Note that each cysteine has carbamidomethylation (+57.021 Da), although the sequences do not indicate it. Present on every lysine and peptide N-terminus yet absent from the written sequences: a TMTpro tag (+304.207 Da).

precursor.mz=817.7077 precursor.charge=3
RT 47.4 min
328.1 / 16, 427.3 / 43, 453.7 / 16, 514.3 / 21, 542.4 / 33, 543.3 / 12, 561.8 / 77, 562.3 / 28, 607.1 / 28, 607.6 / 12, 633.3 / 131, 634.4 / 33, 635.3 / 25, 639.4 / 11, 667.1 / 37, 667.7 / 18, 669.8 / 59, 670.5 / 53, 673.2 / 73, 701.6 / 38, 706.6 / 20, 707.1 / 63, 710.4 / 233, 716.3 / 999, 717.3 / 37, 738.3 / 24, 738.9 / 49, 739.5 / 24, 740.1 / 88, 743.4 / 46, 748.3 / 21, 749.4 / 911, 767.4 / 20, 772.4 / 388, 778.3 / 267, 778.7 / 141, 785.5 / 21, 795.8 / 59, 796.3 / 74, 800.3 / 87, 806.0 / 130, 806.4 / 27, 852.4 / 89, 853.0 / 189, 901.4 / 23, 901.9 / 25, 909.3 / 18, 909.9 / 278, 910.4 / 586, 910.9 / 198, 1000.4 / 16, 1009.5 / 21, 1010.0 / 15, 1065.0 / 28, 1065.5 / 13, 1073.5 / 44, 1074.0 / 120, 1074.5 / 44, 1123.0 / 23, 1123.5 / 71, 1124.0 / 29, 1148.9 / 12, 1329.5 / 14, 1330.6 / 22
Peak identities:
561.8  b7++
633.3  y6
634.4  y6 isotope
669.8  b9++
710.4  b16-H2O+++ or b16-NH3+++
716.3  b16+++
738.3  b10++
748.3  y7
749.4  b17+++
778.3  b18+++
795.8  b11++
852.4  b12++
910.4  b13++
1073.5  b16++
1123.0  b17++
1329.5  y12
Assignment: NTDRDTDTDHDIDPTEVST
Assignment confidence: high
Next best: none found
Modified residues: only the fixed ones; Source protein: Putative N-acetyl-glucosamine kinase 2, ROK family (KY5_3680, A0A291QAW2)

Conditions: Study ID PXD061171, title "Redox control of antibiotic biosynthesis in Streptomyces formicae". The sample comes from Streptomyces formicae. Sample conditions: material: whole-cell biomass; medium: SFM agar; time: 5 days growth. The proteins underwent trypsin digestion. Instrument = Orbitrap Eclipse; fragmentation = CID. Expect fragment mass errors of up to 0.5 m/z.